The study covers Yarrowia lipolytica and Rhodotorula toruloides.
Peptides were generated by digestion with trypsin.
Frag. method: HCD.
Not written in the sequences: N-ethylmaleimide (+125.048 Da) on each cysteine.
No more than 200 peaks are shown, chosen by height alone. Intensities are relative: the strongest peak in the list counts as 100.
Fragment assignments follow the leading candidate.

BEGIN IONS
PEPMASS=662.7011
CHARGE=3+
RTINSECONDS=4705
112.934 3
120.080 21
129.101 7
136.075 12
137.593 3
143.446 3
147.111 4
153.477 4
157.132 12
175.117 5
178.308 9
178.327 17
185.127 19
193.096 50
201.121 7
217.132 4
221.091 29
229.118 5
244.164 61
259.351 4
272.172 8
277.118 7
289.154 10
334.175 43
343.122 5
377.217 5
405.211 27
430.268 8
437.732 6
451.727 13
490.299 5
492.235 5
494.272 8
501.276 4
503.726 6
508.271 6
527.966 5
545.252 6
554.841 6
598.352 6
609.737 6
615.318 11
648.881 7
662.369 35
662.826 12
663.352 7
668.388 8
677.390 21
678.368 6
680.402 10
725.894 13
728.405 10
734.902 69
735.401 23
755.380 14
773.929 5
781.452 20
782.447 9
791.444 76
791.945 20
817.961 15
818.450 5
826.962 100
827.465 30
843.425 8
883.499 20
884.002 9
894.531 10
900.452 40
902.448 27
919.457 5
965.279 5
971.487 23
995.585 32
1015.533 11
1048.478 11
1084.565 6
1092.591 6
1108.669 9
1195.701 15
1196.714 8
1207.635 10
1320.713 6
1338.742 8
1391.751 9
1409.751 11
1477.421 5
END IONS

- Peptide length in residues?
  Length: 19 residues.

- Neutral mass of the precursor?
  With 1.00728 as the proton mass, (m/z − 1.00728) × 3 = 1985.081 Da.

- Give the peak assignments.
  129.10 [y1-H2O+] | 136.08 [Imm-Y] | 147.11 [y1+] | 157.13 [int(IA-CO)] | 185.13 [int(IA)] | 193.10 [a2+] | 201.12 [int(SL)] | 221.09 [b2+] | 229.12 [int(LD)] | 244.16 [y2+] | 334.18 [b3+] | 377.22 [a4+] | 405.21 [b4+] | 430.27 [y4+] | 554.84 [y10++] | 598.35 [y11++] | 615.32 [b6-H2O+] | 648.88 [y12++] | 668.39 [y13-H2O++] | 677.39 [y13++] | 680.40 [y6+] | 725.89 [y14-H2O++] | 734.90 [y14++] | 735.40 [y14++ M+1] | 781.45 [y7+] | 791.44 [y15++] | 791.95 [y15++ M+1] | 817.96 [y16-H2O++] | 818.45 [y16-NH3++] | 826.96 [y16++] | 827.47 [y16++ M+1] | 883.50 [y17++] | 884.00 [y17++ M+1] | 894.53 [y8+] | 995.59 [y9+] | 1108.67 [y10+] | 1195.70 [y11+] | 1196.71 [y11+ M+1]

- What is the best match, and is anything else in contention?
  GYIALDGTSLTLTHLSVPK
Probability: 0.99

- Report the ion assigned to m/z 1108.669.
  The peak at m/z 1108.669 is the ion y10+, which here means the last 10 residues (LTLTHLSVPK), charge 1+.

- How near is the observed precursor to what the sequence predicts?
  The expected m/z is 662.7017, making the error -0.9 ppm.

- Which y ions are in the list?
  y1, y2, y4, y6, y7, y8, y9, y10, y11, y12, y13, y14, y15, y16 and y17.

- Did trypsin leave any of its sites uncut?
  Missed sites: 0.